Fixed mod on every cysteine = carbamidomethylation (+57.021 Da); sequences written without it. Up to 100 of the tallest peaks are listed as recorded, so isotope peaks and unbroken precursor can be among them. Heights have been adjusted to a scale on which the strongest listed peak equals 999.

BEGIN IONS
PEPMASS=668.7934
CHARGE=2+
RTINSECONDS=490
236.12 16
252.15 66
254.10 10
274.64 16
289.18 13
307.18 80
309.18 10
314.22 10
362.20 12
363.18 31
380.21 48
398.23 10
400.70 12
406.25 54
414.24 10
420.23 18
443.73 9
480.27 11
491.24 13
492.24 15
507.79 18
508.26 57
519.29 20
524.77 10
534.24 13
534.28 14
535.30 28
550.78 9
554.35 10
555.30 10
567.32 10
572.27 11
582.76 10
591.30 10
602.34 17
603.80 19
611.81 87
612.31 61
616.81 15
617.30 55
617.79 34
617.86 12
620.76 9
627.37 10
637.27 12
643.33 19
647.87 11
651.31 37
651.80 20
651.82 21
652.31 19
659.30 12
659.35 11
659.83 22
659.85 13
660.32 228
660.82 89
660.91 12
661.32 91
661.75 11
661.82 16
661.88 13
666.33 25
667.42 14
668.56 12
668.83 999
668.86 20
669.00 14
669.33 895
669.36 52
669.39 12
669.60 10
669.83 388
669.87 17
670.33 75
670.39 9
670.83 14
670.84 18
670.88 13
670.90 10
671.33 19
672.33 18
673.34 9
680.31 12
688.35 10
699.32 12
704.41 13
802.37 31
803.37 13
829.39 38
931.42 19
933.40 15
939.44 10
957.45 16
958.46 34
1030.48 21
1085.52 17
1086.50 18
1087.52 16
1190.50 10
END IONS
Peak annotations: 307.18 is y(2) +CK, 406.25 is y(3) +V, 535.30 is y(4) +E, 666.33 is y(5) +M, 829.39 is y(6) +Y, 957.45 is y(7) +Q, 1085.52 is y(8) +Q, 611.81 is y(9)^2 +H, 252.15 is b(2) +NH, 380.21 is b(3) +Q, 508.26 is b(4) +Q, 671.33 is b(5) +Y, 802.37 is b(6) +M, 931.42 is b(7) +E, 1030.48 is b(8) +V, 1190.50 is b(9) +C, 289.18 is y(2)-H2O, 939.44 is y(7)-H2O, 362.20 is b(3)-H2O, 363.18 is b(3)-NH3, 491.24 is b(4)-NH3, 480.27 is a(4), 643.33 is a(5), 659.83 is p-H2O^2, 667.42 is y(5) isotope, 803.37 is b(6) isotope
Rank 1: NHQQYMEVCK
Confidence: confident, 99%
Calculated mass: 1335.5700 Da; Explained intensity: 17%; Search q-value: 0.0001; Organism: Saccharomyces cerevisiae

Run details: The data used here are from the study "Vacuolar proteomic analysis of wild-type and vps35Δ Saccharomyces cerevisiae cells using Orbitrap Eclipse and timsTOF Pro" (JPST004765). The sample was prepared from Saccharomyces cerevisiae. Sample details: strain: BY4741; material: isolated vacuoles; genotype: vps35 deletion; time: stationary phase. The enzyme used for digestion was trypsin. Fragments were measured at unit resolution, so match them within 0.5 m/z.